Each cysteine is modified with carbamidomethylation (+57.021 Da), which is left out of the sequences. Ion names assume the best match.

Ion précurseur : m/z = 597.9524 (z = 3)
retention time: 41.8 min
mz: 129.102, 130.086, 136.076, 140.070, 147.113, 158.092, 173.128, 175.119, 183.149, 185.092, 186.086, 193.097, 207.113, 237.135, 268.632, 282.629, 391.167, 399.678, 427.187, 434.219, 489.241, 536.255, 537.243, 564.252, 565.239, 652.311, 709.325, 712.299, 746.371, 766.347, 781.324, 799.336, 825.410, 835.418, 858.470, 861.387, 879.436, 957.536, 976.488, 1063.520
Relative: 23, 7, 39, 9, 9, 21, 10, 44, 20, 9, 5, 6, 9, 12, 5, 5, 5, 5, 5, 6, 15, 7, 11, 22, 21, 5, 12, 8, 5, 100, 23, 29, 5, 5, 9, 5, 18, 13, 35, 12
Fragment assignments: 175.12 [y1 +R], 489.24 [y4 +NAE], 652.31 [y5 +Y], 709.33 [y6 +G], 766.35 [y7 +G], 879.44 [y8 +I], 976.49 [y9 +P], 1063.52 [y10 +S], 158.09 [y1-NH3], 427.19 [b5-H2O], 564.25 [b6-H2O], 565.24 [b6-NH3], 282.63 [b6-H2O^2], 712.30 [b7-NH3], 799.34 [b8-NH3], 399.68 [b8-H2O^2], 185.09 [int(SP)], 186.09 [int(NA)], 136.08 [Y immonium]
Suggested sequence: QTGTGHFSPIGGYNAER, 0.99
PTMs: none | Monoisotopic mass: 1790.8336 Da | Mass error: +1.0 ppm | Explained intensity: 67% | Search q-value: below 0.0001 | Precursor neutral mass: 1790.835 Da

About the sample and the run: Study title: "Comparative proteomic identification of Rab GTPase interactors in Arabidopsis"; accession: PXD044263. The sample material stems from Arabidopsis thaliana. Conditions of this sample: strain: Col-0; material: roots; treatment: naphthyl acetic acid; dose: 5 µM; time: 3 days after treatment (17 days growth); medium: 0.3x Murashige and Skoog, 1% sucrose, liquid; extract: anti-GFP co-immunoprecipitation of crosslinked microsomes. The digest was prepared with trypsin. Data were collected on Q Exactive.